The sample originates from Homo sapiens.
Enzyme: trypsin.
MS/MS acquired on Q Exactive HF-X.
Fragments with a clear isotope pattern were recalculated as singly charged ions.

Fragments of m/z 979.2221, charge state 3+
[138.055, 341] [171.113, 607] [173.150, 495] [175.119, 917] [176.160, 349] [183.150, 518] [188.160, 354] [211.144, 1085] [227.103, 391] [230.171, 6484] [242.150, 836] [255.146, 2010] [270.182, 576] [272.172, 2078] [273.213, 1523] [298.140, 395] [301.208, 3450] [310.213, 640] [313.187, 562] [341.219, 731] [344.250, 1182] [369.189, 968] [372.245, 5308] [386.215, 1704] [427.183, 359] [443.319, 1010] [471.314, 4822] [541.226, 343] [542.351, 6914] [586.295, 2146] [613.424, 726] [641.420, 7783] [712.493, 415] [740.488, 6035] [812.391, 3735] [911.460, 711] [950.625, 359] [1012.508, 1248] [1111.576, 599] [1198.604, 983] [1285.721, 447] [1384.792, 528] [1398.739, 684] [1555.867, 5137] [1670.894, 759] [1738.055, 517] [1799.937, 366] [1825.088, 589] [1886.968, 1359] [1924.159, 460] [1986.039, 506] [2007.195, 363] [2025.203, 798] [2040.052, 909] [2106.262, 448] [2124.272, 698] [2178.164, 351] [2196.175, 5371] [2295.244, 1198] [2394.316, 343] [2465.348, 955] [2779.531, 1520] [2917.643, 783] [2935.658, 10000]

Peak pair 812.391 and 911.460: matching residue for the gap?
Observed difference: 99.069. Matching residue: valine (V). Residue mass: 99.068.

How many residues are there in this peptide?
Residues: 24.

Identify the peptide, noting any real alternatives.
{"(tmt)-AAVAVVPLVSEDK(tmt)SVTVPEAENPR": "99%"}

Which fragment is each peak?
171.113 = AV internal, 175.119 = y1, 183.150 = PL-CO internal, 211.144 = PL internal, 227.103 = PE internal, 230.171 = intact tag, 242.150 = AVA internal, 255.146 = y2-NH3, 270.182 = VAV internal, 272.172 = y2, 273.213 = a1, 298.140 = PEA internal, 301.208 = b1, 310.213 = VPL internal, 341.219 = AVAV internal, 344.250 = a2, 369.189 = y3-NH3, 372.245 = b2, 386.215 = y3, 427.183 = PEAE internal, 443.319 = a3, 471.314 = b3, 541.226 = PEAEN internal, 542.351 = b4, 586.295 = y5, 613.424 = a5, 641.420 = b5, 712.493 = a6, 740.488 = b6, 812.391 = y7, 911.460 = y8, 950.625 = b8, 1012.508 = y9, 1111.576 = y10, 1198.604 = y11, 1555.867 = y12, 1670.894 = y13, 1738.055 = b13, 1799.937 = y14, 1825.088 = b14, 1886.968 = y15, 1924.159 = b15, 1986.039 = y16, 2007.195 = b16-H2O, 2025.203 = b16, 2106.262 = b17-H2O, 2124.272 = b17, 2178.164 = y18-H2O, 2196.175 = y18, 2295.244 = y19, 2394.316 = y20, 2465.348 = y21, 2935.658 = parent

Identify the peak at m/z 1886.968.
The peak at m/z 1886.968 belongs to y15, i.e. the last 15 residues (SEDKSVTVPEAENPR), charge 1+.